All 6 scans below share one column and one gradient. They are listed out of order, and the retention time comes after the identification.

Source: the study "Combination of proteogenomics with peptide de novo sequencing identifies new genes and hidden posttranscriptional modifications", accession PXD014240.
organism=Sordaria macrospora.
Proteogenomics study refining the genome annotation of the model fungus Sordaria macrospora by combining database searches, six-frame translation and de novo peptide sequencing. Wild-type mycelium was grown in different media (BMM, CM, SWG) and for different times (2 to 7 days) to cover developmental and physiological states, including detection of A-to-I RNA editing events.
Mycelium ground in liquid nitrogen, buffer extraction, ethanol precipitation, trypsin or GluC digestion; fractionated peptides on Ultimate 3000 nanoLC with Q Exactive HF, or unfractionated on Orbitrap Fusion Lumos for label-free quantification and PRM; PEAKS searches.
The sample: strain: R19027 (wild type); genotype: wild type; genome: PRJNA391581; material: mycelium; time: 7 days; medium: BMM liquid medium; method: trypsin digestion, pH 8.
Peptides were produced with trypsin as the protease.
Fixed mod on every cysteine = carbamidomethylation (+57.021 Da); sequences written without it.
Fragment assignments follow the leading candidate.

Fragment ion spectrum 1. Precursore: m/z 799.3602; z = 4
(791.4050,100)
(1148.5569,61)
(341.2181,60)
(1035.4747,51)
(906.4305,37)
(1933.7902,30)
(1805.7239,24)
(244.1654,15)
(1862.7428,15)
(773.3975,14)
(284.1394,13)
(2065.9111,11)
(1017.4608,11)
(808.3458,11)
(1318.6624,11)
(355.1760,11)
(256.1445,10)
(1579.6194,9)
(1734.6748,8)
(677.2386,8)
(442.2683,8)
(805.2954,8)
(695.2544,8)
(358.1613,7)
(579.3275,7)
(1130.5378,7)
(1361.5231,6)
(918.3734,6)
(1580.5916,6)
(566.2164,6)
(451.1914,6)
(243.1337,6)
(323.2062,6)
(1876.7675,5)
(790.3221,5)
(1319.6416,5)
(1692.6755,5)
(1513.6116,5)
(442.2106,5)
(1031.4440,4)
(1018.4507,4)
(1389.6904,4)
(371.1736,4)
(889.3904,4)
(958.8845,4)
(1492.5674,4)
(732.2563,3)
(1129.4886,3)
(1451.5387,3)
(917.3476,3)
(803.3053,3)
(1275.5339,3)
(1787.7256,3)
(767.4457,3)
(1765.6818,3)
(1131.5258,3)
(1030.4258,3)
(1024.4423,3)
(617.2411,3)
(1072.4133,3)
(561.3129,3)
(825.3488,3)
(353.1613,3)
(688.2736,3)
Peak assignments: y2+ +PK (244.1654); y3+ +P (341.2181); y4+ +T (442.2683); y5+ +H (579.3275); y7+ +PD (791.4050); y8+ +D (906.4305); y9+ +E (1035.4747); y10+ +L (1148.5569); y12+ +GI (1318.6624); y13+ +A (1389.6904); y18+ (2065.9111); b3+ +APW (355.1760); b4+ +S (442.2106); b6+ +MD (688.2736); b7+ +D (803.3053); b8+ +N (917.3476); b9+ +L (1030.4258); b10+ +V (1129.4886); b13+ +HCS (1513.6116); b15+ +YE (1805.7239); b16+ +A (1876.7675); b17+ +G (1933.7902); b24+++ (918.3734); y3-H2O+ (323.2062); y5-H2O+ (561.3129); y7-H2O+ (773.3975); y8-NH3+ (889.3904); y9-H2O+ (1017.4608); y9-NH3+ (1018.4507); y10-H2O+ (1130.5378); y10-NH3+ (1131.5258); y18-H2O++ (1024.4423); b15-H2O+ (1787.7256); b17-NH3++ (958.8845); int LE (243.1337); int PW-CO (256.1445); int PW (284.1394); int PWS-H2O (353.1613); int LED (358.1613); int PWS (371.1736); int PDHT (451.1914); int PWSMD (617.2411)
Potential peptides:
  APWSMDDNLVHCSYEAGILEDPDHTPPK, 99%
Recorded at 64.9 min

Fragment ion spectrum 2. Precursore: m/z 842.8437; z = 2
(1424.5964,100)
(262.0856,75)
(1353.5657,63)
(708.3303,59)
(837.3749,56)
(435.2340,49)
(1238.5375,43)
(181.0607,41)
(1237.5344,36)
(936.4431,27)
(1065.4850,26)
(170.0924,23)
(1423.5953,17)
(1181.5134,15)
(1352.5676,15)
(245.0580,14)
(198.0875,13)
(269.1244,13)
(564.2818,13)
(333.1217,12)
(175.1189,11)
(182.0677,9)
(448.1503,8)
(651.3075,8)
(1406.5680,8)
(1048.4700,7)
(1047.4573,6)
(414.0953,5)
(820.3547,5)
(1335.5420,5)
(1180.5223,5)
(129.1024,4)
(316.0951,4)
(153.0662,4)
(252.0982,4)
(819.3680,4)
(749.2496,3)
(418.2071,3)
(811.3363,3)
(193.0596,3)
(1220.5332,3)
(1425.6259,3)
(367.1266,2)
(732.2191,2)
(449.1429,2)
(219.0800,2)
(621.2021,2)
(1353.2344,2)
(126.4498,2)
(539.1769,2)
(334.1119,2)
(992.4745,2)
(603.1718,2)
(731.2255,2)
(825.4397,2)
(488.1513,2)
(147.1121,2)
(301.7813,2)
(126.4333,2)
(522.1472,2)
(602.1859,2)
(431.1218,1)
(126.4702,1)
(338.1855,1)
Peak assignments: y1+ +R (175.1189); y2+ +Y (338.1855); y3+ +P (435.2340); y4+ +E (564.2818); y5+ +S (651.3075); y6+ +G (708.3303); y7+ +E (837.3749); y8+ +V (936.4431); y9+ +E (1065.4850); y10+ +D (1180.5223); y11+ +G (1237.5344); y12+ +D (1352.5676); y13+ +A (1423.5953); b2+ +NM[Oxidation] (262.0856); b3+ +A (333.1217); b4+ +D (448.1503); b7+ +GDE (749.2496); y3-NH3+ (418.2071); y7-H2O+ (819.3680); y7-NH3+ (820.3547); y9-NH3+ (1048.4700); y12-NH3+ (1335.5420); y13-NH3+ (1406.5680); b2-CH4SO+ (198.0875); b2-NH3+ (245.0580); b3-CH4SO+ (269.1244); b3-NH3+ (316.0951); b4-NH3+ (431.1218); b5-NH3+ (488.1513); b6-H2O+ (602.1859); b6-NH3+ (603.1718); b7-H2O+ (731.2255); b7-NH3+ (732.2191); int M[Oxidation]A (219.0800); y11+ isotope (1238.5375)
Potential peptides:
  NM[Oxidation]ADGDEVEGSEPYR, 99%
Recorded at 20.6 min

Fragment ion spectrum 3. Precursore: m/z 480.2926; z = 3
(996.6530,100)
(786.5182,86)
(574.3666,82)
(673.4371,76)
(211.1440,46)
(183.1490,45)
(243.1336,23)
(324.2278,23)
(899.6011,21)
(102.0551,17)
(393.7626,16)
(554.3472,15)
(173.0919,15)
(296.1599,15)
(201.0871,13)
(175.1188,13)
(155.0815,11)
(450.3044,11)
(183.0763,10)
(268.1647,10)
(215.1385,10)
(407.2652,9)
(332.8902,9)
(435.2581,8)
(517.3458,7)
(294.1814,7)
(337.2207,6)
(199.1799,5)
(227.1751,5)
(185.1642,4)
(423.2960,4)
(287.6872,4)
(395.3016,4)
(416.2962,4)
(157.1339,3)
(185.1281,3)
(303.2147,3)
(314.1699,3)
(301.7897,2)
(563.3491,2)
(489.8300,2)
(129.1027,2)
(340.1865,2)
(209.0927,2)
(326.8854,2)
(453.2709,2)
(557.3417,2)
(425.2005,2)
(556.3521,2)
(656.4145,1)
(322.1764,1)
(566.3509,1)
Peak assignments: y1+ +R (175.1188); y2+ +K (303.2147); y3+ +L (416.2962); y4+ +T (517.3458); y5+ +G (574.3666); y5++ (287.6872); y6+ +V (673.4371); y6++ (337.2207); y7+ +L (786.5182); y7++ (393.7626); y8+ +L (899.6011); y8++ (450.3044); y9+ +P (996.6530); y10++ +E (563.3491); b2+ +EA (201.0871); b3+ +L (314.1699); y5-H2O+ (556.3521); y5-NH3+ (557.3417); y6-NH3+ (656.4145); y9-H2O++ (489.8300); y10-H2O++ (554.3472); b2-H2O+ (183.0763); b3-H2O+ (296.1599); b4-H2O+ (425.2005); a1+ (102.0551); a2+ (173.0919); int AL-CO (157.1339); int PL-CO (183.1490); int AL (185.1281); int LL-CO (199.1799); int PL (211.1440); int TL (215.1385); int LL (227.1751); int LE (243.1336); int LEP-H2O (322.1764); int PLL (324.2278); int LEP (340.1865); int PLLV (423.2960); int LEPL (453.2709)
Potential peptides:
  EALEPLLVGTLKR, 99%
Recorded at 57.9 min

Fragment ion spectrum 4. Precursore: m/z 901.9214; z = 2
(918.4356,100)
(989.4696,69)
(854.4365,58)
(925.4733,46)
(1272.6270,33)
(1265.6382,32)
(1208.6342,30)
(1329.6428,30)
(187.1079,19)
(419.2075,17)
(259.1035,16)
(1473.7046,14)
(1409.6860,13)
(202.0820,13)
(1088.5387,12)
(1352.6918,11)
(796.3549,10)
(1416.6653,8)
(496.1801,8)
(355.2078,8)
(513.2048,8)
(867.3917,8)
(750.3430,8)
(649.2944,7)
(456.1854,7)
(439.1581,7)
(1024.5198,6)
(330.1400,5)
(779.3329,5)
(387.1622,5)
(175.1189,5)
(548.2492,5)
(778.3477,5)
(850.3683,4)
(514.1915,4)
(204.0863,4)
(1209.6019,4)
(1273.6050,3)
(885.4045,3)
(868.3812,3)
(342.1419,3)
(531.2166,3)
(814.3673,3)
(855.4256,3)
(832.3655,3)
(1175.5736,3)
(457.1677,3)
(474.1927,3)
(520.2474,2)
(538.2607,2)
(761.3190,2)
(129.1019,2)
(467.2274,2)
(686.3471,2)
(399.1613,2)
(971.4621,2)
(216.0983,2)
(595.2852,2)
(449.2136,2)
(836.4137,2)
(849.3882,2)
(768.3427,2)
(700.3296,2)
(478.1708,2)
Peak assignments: y1+ +R (175.1189); y3+ +PM[Oxidation] (419.2075); y4+ +E (548.2492); y5+ +T (649.2944); y6+ +T (750.3430); y8+ +PA (918.4356); y9+ +A (989.4696); y10+ +V (1088.5387); y11+ +S (1175.5736); y12+ +P (1272.6270); y13+ +G (1329.6428); y14+ +S (1416.6653); y15+ +G (1473.7046); b2+ +NS (202.0820); b3+ +G (259.1035); b4+ +A (330.1400); b5+ +G (387.1622); b6+ +S (474.1927); b7+ +G (531.2166); b10+ +PSV (814.3673); b11+ +A (885.4045); y3-CH4SO+ (355.2078); y6-CH4SO+ (686.3471); y8-CH4SO+ (854.4365); y9-CH4SO+ (925.4733); y9-H2O+ (971.4621); y14-NH3++ (700.3296); b6-H2O+ (456.1854); b6-NH3+ (457.1677); b7-H2O+ (513.2048); b7-NH3+ (514.1915); b10-H2O+ (796.3549); b11-H2O+ (867.3917); b11-NH3+ (868.3812); int SV (187.1079); int SGA (216.0983)
Potential peptides:
  NSGAGSGPSVAPATTEPM[Oxidation]R, 99%
Recorded at 22.3 min

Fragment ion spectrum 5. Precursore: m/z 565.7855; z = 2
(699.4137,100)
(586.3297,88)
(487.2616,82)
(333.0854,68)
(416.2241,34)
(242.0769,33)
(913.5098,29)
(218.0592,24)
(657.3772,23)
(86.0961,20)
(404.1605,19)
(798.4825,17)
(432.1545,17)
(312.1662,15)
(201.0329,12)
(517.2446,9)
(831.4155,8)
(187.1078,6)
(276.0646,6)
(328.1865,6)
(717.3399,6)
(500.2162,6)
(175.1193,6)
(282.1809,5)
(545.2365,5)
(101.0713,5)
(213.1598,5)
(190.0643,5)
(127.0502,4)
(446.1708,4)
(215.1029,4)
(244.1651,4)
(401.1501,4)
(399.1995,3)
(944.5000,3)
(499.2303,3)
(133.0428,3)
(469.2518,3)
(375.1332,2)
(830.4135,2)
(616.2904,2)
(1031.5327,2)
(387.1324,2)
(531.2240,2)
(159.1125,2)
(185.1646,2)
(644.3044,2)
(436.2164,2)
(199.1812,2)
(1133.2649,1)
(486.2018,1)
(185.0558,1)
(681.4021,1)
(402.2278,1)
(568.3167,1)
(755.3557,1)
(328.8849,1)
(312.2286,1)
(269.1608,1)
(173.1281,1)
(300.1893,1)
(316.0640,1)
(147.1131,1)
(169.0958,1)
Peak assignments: y1+ +R (175.1193); y4+ +SPG (416.2241); y5+ +A (487.2616); y6+ +V (586.3297); y7+ +L (699.4137); y8+ +V (798.4825); y9+ +D (913.5098); b2+ +GC (218.0592); b3+ +D (333.0854); b4+ +V (432.1545); b5+ +L (545.2365); b6+ +V (644.3044); y3-NH3+ (312.1662); y4-NH3+ (399.1995); y5-H2O+ (469.2518); y6-H2O+ (568.3167); y7-H2O+ (681.4021); a2+ (190.0643); a4+ (404.1605); a5+ (517.2446); int VL-CO (185.1646); int DV-CO (187.1078); int VL (213.1598); int DV (215.1029); int CD (276.0646); int VLV (312.2286); int DVL (328.1865); int CDV (375.1332); imm L/I (86.0961); imm C(cam) (133.0428)
Potential peptides:
  GCDVLVASPGR, 99%
Recorded at 28.5 min

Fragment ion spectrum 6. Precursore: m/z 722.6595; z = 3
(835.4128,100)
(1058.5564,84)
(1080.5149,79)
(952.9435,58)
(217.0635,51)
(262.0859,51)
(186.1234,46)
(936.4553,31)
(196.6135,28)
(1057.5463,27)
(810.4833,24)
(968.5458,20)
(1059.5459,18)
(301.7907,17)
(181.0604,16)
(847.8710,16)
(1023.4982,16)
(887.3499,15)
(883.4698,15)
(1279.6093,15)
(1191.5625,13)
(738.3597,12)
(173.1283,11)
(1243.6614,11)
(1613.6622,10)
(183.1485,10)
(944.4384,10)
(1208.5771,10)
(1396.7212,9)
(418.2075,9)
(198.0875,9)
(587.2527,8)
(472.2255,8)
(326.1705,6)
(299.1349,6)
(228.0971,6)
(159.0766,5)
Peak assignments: y6++ (326.1705); y7+ +S (738.3597); y8+ +P (835.4128); y8++ (418.2075); y9+ +T (936.4553); y10+ +S (1023.4982); y11+ +G (1080.5149); y12+ +Q (1208.5771); y13+ +A (1279.6093); y17++ (847.8710); y19++ +PI (952.9435); b2+ +M[Oxidation]N (262.0859); b4+ +PI (472.2255); b5+ +D (587.2527); b8+ +GEN (887.3499); y12-NH3+ (1191.5625); y19-NH3++ (944.4384); b2-CH4SO+ (198.0875)
Potential peptides:
  M[Oxidation]NPIDGENAQGSTPSSSSKDK, 99%
Recorded at 11.6 min